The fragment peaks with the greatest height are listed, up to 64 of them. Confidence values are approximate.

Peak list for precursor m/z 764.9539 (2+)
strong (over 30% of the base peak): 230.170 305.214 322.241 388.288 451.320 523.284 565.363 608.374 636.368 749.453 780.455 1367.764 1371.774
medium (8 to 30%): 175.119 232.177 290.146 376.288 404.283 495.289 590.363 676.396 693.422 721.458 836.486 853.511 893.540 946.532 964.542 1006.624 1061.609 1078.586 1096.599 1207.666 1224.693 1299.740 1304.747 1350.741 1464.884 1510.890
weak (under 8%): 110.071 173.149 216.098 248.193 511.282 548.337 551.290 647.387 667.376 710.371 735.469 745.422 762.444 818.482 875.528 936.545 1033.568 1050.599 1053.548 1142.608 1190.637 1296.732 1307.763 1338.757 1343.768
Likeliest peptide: [+304.2071]-W[+31.9898]LISQNK[+304.2071] (confidence 90%)
PTMs: a TMTpro tag on the N-terminus, dioxidation on W1 and a TMTpro tag on K7
Formula: C57[13C]14H115N13[15N]4O19
Calculated mass: 1527.8906 Da
Mass error: +1.7 ppm
Cleavages seen: 6 of 6
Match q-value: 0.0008
Source protein: Solute carrier family 22 member 2 (Slc22a2, O70577)
Residues: 289-295
Protein's organism: Mus musculus
Residues whose order the peaks leave open: none
Fragment ions:
mz,ion
780.455,y(4)
636.368,b(2)
523.284,b(1)
749.453,b(3)
451.320,y(1)
305.214,intact tag
565.363,y(2)
608.374,a(2)
836.486,b(4)
964.542,b(5)
693.422,y(3)
893.540,y(5)
1078.586,b(6)
721.458,a(3)
1006.624,y(6)
495.289,a(1)
676.396,y(3)-NH3
946.532,b(5)-H2O
548.337,y(2)-NH3
936.545,a(5)
818.482,b(4)-H2O
875.528,y(5)-H2O
216.098,int. SQ
1050.599,a(6)
762.444,y(4)-H2O

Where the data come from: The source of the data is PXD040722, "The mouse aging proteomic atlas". Organism: Mus musculus. Conditions of this sample: strain: C57BL/6J; genotype: wild type; mixed in run: ages 6, 15, 24 and 30 months. Peptides were generated by digestion with trypsin. Data acquired on Orbitrap Fusion Lumos.